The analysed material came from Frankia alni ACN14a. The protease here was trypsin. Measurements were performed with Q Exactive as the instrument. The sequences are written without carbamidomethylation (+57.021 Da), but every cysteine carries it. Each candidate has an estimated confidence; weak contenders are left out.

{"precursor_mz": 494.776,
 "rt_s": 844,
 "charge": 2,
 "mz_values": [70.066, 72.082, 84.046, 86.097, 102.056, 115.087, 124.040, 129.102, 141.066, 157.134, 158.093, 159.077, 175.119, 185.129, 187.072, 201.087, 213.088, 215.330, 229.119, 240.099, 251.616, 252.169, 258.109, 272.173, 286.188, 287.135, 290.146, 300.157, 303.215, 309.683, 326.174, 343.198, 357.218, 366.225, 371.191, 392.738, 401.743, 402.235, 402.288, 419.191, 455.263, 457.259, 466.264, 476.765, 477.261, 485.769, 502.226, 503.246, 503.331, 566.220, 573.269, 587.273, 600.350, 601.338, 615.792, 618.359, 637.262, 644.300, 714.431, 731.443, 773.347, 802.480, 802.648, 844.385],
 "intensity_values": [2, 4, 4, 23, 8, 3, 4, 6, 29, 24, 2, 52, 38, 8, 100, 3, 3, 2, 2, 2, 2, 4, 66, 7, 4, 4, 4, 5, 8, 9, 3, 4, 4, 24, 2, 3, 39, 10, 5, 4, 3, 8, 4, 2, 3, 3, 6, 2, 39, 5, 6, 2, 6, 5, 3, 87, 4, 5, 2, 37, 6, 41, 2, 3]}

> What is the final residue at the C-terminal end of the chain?
That is arginine (R).

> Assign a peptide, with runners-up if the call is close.
GEALDTVKR (confidence 99%)

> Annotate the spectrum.
m/z 72.082: imm. V
m/z 84.046: imm. E-H2O
m/z 86.097: imm. L/I
m/z 102.056: imm. E
m/z 157.134: AL-CO internal
m/z 158.093: y1-NH3+
m/z 159.077: a2+
m/z 175.119: y1+
m/z 185.129: AL internal
m/z 187.072: b2+
m/z 201.087: EA internal
m/z 229.119: LD internal
m/z 240.099: b3-H2O+
m/z 252.169: y4++
m/z 258.109: b3+
m/z 286.188: y2-NH3+
m/z 300.157: ALD internal
m/z 303.215: y2+
m/z 309.683: y5++
m/z 343.198: a4+
m/z 357.218: y6-H2O++
m/z 366.225: y6++
m/z 371.191: b4+
m/z 392.738: y7-H2O++
m/z 401.743: y7++
m/z 457.259: y8-H2O++
m/z 466.264: y8++
m/z 485.769: precursor-H2O++
m/z 503.331: y4+
m/z 587.273: b6+
m/z 600.350: y5-H2O+
m/z 601.338: y5-NH3+
m/z 618.359: y5+
m/z 731.443: y6+
m/z 802.480: y7+

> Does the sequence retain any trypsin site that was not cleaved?
Missed cleavage count: 1; located after K8.

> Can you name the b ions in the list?
b2, b3, b4 and b6.

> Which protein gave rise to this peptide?
SnoaL-like domain-containing protein (FRAAL5602, Q0RE76), residues 2 to 10.